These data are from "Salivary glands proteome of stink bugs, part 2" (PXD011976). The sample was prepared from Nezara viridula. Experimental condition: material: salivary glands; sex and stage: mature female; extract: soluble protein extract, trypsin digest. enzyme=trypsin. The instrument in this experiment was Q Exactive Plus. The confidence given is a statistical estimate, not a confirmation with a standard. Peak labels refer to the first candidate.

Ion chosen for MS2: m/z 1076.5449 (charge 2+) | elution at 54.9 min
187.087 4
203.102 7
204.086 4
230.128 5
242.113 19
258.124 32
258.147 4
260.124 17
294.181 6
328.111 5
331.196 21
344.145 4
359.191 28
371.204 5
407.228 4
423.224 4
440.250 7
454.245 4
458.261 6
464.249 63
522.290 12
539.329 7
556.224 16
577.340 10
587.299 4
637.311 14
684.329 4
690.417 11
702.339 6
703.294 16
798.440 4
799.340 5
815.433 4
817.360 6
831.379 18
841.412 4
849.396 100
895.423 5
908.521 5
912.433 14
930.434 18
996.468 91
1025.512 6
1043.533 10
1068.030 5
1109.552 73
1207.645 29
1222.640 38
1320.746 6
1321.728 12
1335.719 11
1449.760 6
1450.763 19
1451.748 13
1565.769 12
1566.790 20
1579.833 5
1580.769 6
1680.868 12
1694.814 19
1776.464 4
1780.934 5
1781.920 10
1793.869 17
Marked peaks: 294.181 = y2 | 423.224 = y3 | 522.290 = y4 | 637.311 = y5 | 849.396 = y7 | 996.468 = y8 | 1109.552 = y9 | 1222.640 = y10 | 1335.719 = y11 | 1450.763 = y12 | 1565.769 = y13 | 1694.814 = y14 | 1793.869 = y15 | 203.102 = b2 | 260.124 = b3 | 359.191 = b4 | 458.261 = b5 | 587.299 = b6 | 702.339 = b7 | 817.360 = b8 | 930.434 = b9 | 1043.533 = b10 | 831.379 = y7-H2O | 242.113 = b3-H2O | 440.250 = b5-H2O | 684.329 = b7-H2O | 799.340 = b8-H2O | 912.433 = b9-H2O | 1025.512 = b10-H2O | 331.196 = a4 | 1068.030 = parent-NH3++ | 258.147 = internal-TGV | 328.111 = internal-PDD | 344.145 = internal-VED | 556.224 = internal-PDDVE | 703.294 = internal-PDDVEF
Potential peptides:
1. TTGVVEDDLIIFPDDVEFK	fairly confident
Modifications: none | Chemical formula: C98H150N20O34 | Bond coverage: 15 of 18 | Protein match: Proteasomal ubiquitin receptor ADRM1 homolog (NEZAVI_LOCUS13500, A0A9P0HPB1) | Residues: 62-80 | Species: Nezara viridula | Precursor neutral mass: 2151.075 Da | Order not shown by the fragments: P13-D14, F18-K19